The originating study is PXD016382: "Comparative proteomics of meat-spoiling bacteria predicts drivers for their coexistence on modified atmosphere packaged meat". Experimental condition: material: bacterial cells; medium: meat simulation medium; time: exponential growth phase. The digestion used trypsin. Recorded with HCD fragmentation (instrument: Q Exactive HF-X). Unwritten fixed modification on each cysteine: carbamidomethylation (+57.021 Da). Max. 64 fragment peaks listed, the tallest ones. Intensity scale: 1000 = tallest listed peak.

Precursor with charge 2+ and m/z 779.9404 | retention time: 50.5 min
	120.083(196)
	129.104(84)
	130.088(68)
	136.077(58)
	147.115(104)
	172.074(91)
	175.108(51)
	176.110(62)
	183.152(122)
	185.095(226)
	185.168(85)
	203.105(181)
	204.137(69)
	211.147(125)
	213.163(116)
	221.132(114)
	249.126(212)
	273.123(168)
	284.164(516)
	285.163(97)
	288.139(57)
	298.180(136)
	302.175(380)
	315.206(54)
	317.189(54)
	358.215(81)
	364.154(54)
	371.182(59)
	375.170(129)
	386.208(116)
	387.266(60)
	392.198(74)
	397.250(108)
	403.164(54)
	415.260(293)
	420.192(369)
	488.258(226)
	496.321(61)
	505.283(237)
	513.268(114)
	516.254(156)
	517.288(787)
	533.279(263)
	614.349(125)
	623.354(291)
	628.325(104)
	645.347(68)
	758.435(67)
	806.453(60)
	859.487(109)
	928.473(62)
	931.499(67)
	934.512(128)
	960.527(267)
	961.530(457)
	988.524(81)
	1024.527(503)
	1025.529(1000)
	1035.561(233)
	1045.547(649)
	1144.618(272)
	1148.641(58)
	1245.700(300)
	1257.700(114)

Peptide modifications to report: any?
No, none.

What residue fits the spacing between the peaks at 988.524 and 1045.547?
The step is 57.023; glycine (G) has residue mass 57.021 and matches it.

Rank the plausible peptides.
TTVLVGETLQPCLK
Conf.: near certain, 99%

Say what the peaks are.
129.104 y1-H2O, 130.088 y1-NH3, 147.115 y1, 175.108 a2, 185.095 b2-H2O, 203.105 b2, 284.164 b3-H2O, 302.175 b3, 371.182 int(PCL), 387.266 a4, 397.250 b4-H2O, 415.260 b4, 496.321 b5-H2O, 517.288 y4, 628.325 y5-NH3, 645.347 y5, 758.435 y6, 859.487 y7, 988.524 y8, 1045.547 y9, 1144.618 y10, 1257.700 y11